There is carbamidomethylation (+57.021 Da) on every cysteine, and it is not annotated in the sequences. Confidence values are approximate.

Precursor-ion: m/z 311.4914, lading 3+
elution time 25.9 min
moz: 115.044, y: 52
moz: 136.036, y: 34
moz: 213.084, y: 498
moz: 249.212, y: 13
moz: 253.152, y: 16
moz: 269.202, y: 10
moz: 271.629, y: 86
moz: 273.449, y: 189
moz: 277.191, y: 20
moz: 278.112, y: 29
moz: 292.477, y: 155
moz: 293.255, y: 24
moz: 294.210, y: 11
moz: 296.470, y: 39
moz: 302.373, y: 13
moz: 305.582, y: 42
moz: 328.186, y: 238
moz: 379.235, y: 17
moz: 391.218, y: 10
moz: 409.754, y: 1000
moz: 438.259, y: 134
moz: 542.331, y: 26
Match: GGYLYHGR[+10.0083] 35%
Assigned peaks: 328.186 [y5(2+)], 271.629 [y4(2+)], 278.112 [b3]

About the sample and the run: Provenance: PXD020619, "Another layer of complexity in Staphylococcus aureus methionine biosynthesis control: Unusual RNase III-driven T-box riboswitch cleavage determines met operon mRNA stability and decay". The sample comes from Staphylococcus aureus subsp. aureus str. Newman. The proteins had been digested by trypsin. Fragmentation was done with CID.